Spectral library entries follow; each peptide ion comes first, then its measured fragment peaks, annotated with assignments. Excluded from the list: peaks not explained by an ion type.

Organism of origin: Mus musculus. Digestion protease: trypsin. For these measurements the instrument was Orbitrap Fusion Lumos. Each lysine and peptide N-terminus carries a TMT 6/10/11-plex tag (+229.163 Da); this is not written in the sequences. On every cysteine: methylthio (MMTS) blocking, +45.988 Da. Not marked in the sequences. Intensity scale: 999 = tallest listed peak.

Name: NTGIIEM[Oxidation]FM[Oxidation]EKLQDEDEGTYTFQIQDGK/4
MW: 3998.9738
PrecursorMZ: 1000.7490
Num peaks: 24
120.081 472 immonium F
136.076 399 immonium Y
230.170 635 intact tag
276.134 170 FQ internal
277.085 118 EM[Oxidation] internal
344.213 121 b1
376.275 274 y1
433.297 997 y2
502.282 114 b3
548.324 697 y3
587.371 157 a4
615.366 410 b4
659.356 263 y4-NH3
676.382 999 y4
728.450 360 b5
789.466 710 y5
857.492 324 b6
892.968 117 b11++
917.521 330 y6
1004.528 126 b7
1013.541 140 b13++
1064.592 173 y7
1165.638 117 y8
1328.141 131 b19-NH3++
Match confidence: very strong

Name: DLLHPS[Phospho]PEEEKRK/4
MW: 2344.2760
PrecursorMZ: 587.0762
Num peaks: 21
110.071 106 immonium H
230.170 104 intact tag
297.216 20 y3+++
345.197 43 b1
354.715 56 b4++
376.275 49 y1
430.286 19 a2
437.752 25 b6-H3PO4++
445.320 28 y3++
458.281 94 b2
458.609 64 y7+++
543.369 23 a3
562.581 559 prec-H3PO4++++
562.832 999 prec-H3PO4++++ iso1
571.365 289 b3
680.429 47 a4
687.411 80 y7++
708.423 152 b4
721.921 36 y8-H3PO4++
770.447 170 y9-H3PO4++
874.497 25 b6-H3PO4
Match confidence: very strong

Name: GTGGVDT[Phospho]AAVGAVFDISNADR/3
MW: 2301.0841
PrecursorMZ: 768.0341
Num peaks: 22
120.081 159 immonium F
175.119 445 y1
228.134 274 AVG internal
230.170 93 intact tag
475.225 125 y4
502.282 299 b4
562.257 295 y5
601.350 503 b5
675.342 686 y6
716.377 252 b6
790.368 504 y7
799.414 675 b7-H3PO4
870.451 372 b8-H3PO4
879.380 174 b7-H2O
937.437 999 y8
941.487 298 b9-H3PO4
968.428 128 b8
1036.504 389 y9
1039.464 549 b9
1107.541 166 y10
1164.563 968 y11
1263.631 289 y12
Match confidence: very strong

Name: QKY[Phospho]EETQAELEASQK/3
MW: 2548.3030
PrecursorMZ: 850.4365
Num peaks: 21
230.170 999 intact tag
358.228 201 b1
376.275 526 y1
504.333 126 y2
544.282 134 b4++
591.365 268 y3
608.805 190 b5++
650.323 149 b6-H2O++
662.403 234 y4
714.353 200 b7-H2O++
723.357 467 b7++
758.877 575 b8++
774.414 159 y5-NH3
791.445 213 y5
814.887 167 b9-NH3++
817.775 229 prec-H3PO4+++
823.397 878 b9++
844.768 290 prec-NH3+++
879.939 276 b10++
904.529 129 y6
944.462 196 b11++
Match confidence: strong